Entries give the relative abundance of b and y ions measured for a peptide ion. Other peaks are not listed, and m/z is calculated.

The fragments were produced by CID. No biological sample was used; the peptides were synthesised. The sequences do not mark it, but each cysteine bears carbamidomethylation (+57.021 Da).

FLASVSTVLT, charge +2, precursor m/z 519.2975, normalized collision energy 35
233.150 / 90 [y2]
261.160 / 65 [b2]
332.197 / 50 [b3]
419.229 / 35 [b4]
433.266 / 45 [y4]
605.329 / 25 [b6]
619.366 / 20 [y6]
706.398 / 65 [y7]
777.435 / 45 [y8]
805.445 / 80 [b8]
918.529 / 100 [b9]

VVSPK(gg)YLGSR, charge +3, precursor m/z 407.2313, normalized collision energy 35
199.144 / 12 [b2]
216.632 / 2 [y4++]
286.176 / 6 [b3]
298.164 / 2 [y5++]
313.187 / 3 [b5++]
319.172 / 22 [y3]
394.719 / 2 [b6++]
419.233 / 2 [y6++]
432.257 / 6 [y4]
451.261 / 5 [b7++]
467.759 / 6 [y7++]
511.275 / 100 [y8++]
560.809 / 4 [y9++]
595.320 / 4 [y5]
625.367 / 1 [b5]
788.430 / 1 [b6]

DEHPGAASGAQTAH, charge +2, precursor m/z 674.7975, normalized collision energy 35
227.114 / 1 [y2]
328.162 / 3 [y3]
382.136 / 23 [b3]
383.162 / 4 [b8++]
407.196 / 2 [y9++]
484.233 / 10 [y11++]
527.257 / 2 [y5]
536.210 / 2 [b5]
552.763 / 31 [y12++]
561.744 / 4 [b12++]
584.279 / 3 [y6]
607.247 / 8 [b6]
617.284 / 31 [y13++]
742.348 / 7 [y8]
765.316 / 4 [b8]
813.385 / 4 [y9]
822.338 / 2 [b9]
870.406 / 7 [y10]
893.375 / 3 [b10]
967.459 / 100 [y11]
1021.433 / 4 [b11]
1104.518 / 2 [y12]
1122.481 / 2 [b12]
1193.518 / 25 [b13]

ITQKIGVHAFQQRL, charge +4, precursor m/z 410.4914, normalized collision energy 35
215.139 / 2 [b2]
365.882 / 2 [b10+++]
381.716 / 1 [y6++]
390.224 / 3 [y10+++]
416.262 / 2 [y3]
471.293 / 2 [b4]
474.785 / 2 [b9++]
475.609 / 17 [y12+++]
503.288 / 10 [b13+++]
509.291 / 100 [y13+++]
528.291 / 7 [y9++]
544.320 / 3 [y4]
548.319 / 2 [b10++]
584.833 / 2 [y10++]
648.880 / 2 [y11++]

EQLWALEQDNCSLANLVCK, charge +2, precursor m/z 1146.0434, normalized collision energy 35
371.193 / 8 [b3]
406.212 / 24 [y3]
519.296 / 20 [y4]
557.272 / 9 [b4]
628.309 / 16 [b5]
633.339 / 45 [y5]
704.376 / 59 [y6]
741.393 / 25 [b6]
817.460 / 21 [y7]
832.393 / 4 [y14++]
867.911 / 6 [y15++]
870.436 / 26 [b7]
904.492 / 41 [y8]
960.951 / 52 [y16++]
998.494 / 15 [b8]
1017.493 / 31 [y17++]
1064.523 / 36 [y9]
1081.522 / 6 [y18++]
1113.521 / 17 [b9]
1178.566 / 46 [y10]
1227.564 / 8 [b10]
1293.593 / 75 [y11]
1387.595 / 17 [b11]
1421.651 / 84 [y12]
1474.627 / 6 [b12]
1550.694 / 100 [y13]
1587.711 / 17 [b13]
1658.748 / 20 [b14]
1663.778 / 53 [y14]
1734.815 / 49 [y15]
1772.791 / 11 [b15]
1885.875 / 17 [b16]
1920.894 / 6 [y16]
1984.943 / 22 [b17]

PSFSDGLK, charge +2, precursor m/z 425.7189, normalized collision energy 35
147.113 / 11 [y1]
185.092 / 23 [b2]
260.197 / 2 [y2]
317.218 / 57 [y3]
332.160 / 7 [b3]
333.676 / 3 [y6++]
377.193 / 1 [y7++]
419.193 / 4 [b4]
432.245 / 3 [y4]
519.277 / 24 [y5]
534.219 / 40 [b5]
591.241 / 1 [b6]
666.346 / 100 [y6]
704.325 / 3 [b7]
753.378 / 83 [y7]

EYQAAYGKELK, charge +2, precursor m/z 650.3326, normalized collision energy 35
260.197 / 67 [y2]
287.682 / 3 [y5++]
293.113 / 9 [b2]
369.213 / 8 [y6++]
389.239 / 25 [y3]
404.732 / 27 [y7++]
421.172 / 26 [b3]
440.250 / 3 [y8++]
456.217 / 7 [b8++]
492.209 / 12 [b4]
504.280 / 51 [y9++]
517.334 / 18 [y4]
520.738 / 11 [b9++]
563.246 / 68 [b5]
574.356 / 91 [y5]
577.280 / 23 [b10++]
585.811 / 57 [y10++]
726.309 / 22 [b6]
737.419 / 100 [y6]
783.331 / 8 [b7]
808.456 / 90 [y7]
879.493 / 99 [y8]
911.426 / 18 [b8]
1007.552 / 41 [y9]
1040.468 / 70 [b9]
1153.552 / 32 [b10]